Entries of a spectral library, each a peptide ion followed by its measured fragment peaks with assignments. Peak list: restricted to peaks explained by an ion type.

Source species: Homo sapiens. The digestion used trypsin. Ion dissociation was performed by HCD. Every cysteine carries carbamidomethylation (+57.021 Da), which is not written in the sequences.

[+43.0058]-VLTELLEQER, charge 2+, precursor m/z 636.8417
m/z 143.08: 53 b1
m/z 175.12: 28 y1
m/z 197.13: 10 int(LT-H2O)
m/z 215.14: 14 int(LT)
m/z 231.10: 13 int(TE)
m/z 256.17: 56 b2
m/z 304.16: 9 y2
m/z 326.17: 11 int(LTE-H2O)
m/z 339.20: 34 b3-H2O
m/z 344.18: 12 int(LTE)
m/z 357.21: 13 b3
m/z 432.22: 27 y3
m/z 468.24: 32 b4-H2O
m/z 486.26: 17 b4
m/z 543.25: 8 y4-H2O
m/z 561.26: 57 y4
m/z 674.35: 76 y5
m/z 787.43: 75 y6
m/z 916.47: 72 y7
m/z 1017.52: 100 y8
m/z 1130.61: 44 y9
Conf.: 99%

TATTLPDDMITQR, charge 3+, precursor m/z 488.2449
m/z 145.10: 19 a2
m/z 173.09: 19 b2
m/z 175.12: 27 y1
m/z 185.09: 12 int(PD-CO)
m/z 187.14: 5 int(TL-CO)
m/z 213.09: 12 int(PD)
m/z 215.14: 6 int(TL)
m/z 256.13: 4 b3-H2O
m/z 303.18: 15 y2
m/z 328.11: 25 int(PDD)
m/z 357.18: 17 b4-H2O
m/z 375.19: 5 b4
m/z 404.22: 100 y3
m/z 459.15: 4 int(PDDM)
m/z 470.26: 24 b5-H2O
m/z 517.31: 88 y4
m/z 648.35: 20 y5
m/z 763.37: 18 y6
m/z 878.40: 18 y7
m/z 928.41: 5 b9-H2O
m/z 975.46: 15 y8
Conf.: 99%

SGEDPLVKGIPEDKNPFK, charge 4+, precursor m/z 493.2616
m/z 117.07: 9 a2
m/z 120.08: 31 imm. F
m/z 129.10: 21 y1-H2O
m/z 145.06: 30 b2
m/z 147.11: 7 y1
m/z 274.10: 7 b3
m/z 374.70: 22 y6++
m/z 389.13: 10 b4
m/z 487.75: 31 y8++
m/z 527.97: 90 y14+++
m/z 528.31: 100 y14+++ isotope
m/z 566.31: 25 y15+++
m/z 609.33: 28 y16+++
m/z 628.34: 39 y17+++
m/z 628.67: 65 y17+++ isotope
m/z 636.85: 9 y11++
m/z 686.38: 7 y12++
m/z 791.45: 16 y14++
m/z 791.96: 20 y14++ isotope
m/z 974.49: 19 y8
Conf.: 99%

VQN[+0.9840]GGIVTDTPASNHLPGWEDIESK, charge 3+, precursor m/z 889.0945
m/z 159.09: 12 imm. W
m/z 211.11: 27 b2-NH3
m/z 228.13: 50 b2
m/z 234.14: 15 y2
m/z 315.17: 9 a3
m/z 343.16: 18 b3
m/z 363.19: 8 y3
m/z 476.27: 13 y4
m/z 570.29: 9 b6
m/z 591.30: 9 y5
m/z 620.32: 8 int(PASNHL)
m/z 840.40: 20 y15++
m/z 890.93: 20 y16++
m/z 998.96: 34 y18++
m/z 1048.50: 38 y19++
m/z 1060.49: 100 y9
m/z 1162.06: 9 y22++
m/z 1162.56: 17 y22++ isotope
m/z 1173.58: 14 y10
m/z 1210.58: 10 y23-H2O++
m/z 1211.08: 17 y23-NH3++
m/z 1219.58: 60 y23++
m/z 1310.63: 8 y11
m/z 1679.81: 13 y15
Conf.: 99%